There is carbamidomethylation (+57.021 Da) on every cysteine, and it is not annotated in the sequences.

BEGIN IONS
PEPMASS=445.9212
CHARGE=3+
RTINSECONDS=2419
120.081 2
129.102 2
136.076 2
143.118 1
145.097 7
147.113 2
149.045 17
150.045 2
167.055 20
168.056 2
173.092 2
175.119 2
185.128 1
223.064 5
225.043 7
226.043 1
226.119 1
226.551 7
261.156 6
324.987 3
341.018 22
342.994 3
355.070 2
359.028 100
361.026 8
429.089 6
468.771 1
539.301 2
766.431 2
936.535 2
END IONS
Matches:
- TAGGIGLNIHNIR - 90%
Modified residues: none
Calculated monoisotopic mass: 1334.7419 Da
Explained intensity: 7%
Cleavages seen: 5 of 12
Neutral mass: 1334.742 Da
Order not fixed by the main ion series: T1-A2, G3-I5, G6-L7, N8-I9, H10-I12
Explained peaks: a2 (145.097) | b2 (173.092) | y1 (175.119) | y8(2+) (468.771) | y4 (539.301) | y6 (766.431) | y8 (936.535)

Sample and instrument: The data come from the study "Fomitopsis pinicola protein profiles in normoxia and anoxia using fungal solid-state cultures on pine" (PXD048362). organism=Fomitopsis pinicola. Digestion enzyme: trypsin. Recorded on Orbitrap Exploris 480.